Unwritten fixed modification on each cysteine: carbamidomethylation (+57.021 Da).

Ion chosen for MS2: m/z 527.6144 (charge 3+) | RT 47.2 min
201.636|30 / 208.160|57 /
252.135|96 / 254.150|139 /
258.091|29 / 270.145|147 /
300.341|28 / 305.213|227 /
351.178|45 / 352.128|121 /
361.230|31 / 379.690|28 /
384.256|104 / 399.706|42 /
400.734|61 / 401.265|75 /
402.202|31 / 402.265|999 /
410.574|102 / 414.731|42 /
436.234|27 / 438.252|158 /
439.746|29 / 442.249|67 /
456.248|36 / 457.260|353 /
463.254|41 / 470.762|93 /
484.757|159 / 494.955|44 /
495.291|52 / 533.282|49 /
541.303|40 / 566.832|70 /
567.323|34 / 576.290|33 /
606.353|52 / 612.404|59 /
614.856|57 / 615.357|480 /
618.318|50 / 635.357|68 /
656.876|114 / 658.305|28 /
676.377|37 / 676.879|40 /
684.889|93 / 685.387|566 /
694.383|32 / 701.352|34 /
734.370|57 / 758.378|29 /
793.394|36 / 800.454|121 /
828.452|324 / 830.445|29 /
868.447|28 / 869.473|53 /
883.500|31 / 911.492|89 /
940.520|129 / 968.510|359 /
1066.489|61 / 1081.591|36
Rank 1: IGT[+79.9663]PTR[+6.0201]PCPLPPGK[+4.0251], probability 0.99
Modified residues: phosphorylation on T3, a heavy SILAC label on R6 and a SILAC label on K14 | Chemical formula: C60[13C]6H108[2H]4N19O21PS | Theoretical neutral mass: 1579.8191 Da | Intensity explained: 61% | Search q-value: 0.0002 | From protein: Epidermal growth factor receptor substrate 15 (EPS15, P42566) | Protein positions: 775-788 | Taxon: Homo sapiens
Fragment annotation: 201.636 (y4++), 208.160 (y2), 252.135 (internal-PPG), 254.150 (b3-H3PO4), 258.091 (internal-PC), 305.213 (y3), 352.128 (b3), 361.230 (internal-PTR[+6.0201]), 384.256 (y4-H2O), 402.265 (y4), 410.574 (y11+++), 436.234 (b8-H3PO4++), 484.757 (b9-H3PO4++), 494.955 (p-H3PO4+++), 495.291 (p-H3PO4+++ isotope), 541.303 (b10-H3PO4++), 566.832 (y10++), 606.353 (y11-H2O++), 612.404 (y6), 615.357 (y11++), 618.318 (internal-PTR[+6.0201]PC), 656.876 (y12-H3PO4++), 685.387 (y13-H3PO4++), 734.370 (y13++), 968.510 (b9-H3PO4), 1066.489 (b9), 1081.591 (b10-H3PO4)

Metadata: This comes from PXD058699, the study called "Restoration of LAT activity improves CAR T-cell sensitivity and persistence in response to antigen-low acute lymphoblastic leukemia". Sample species: Homo sapiens. The sample: strain: Jurkat (CD22BBz CAR clone) co-incubated with NALM6; material: cells; time: 15 min co-incubation; extract: phosphopeptides (TiO2 and Fe-NTA enrichment); fraction: high pH fraction 6. Protein cleavage by trypsin. Instrument used: Q Exactive HF-X. Fragmentation used: HCD.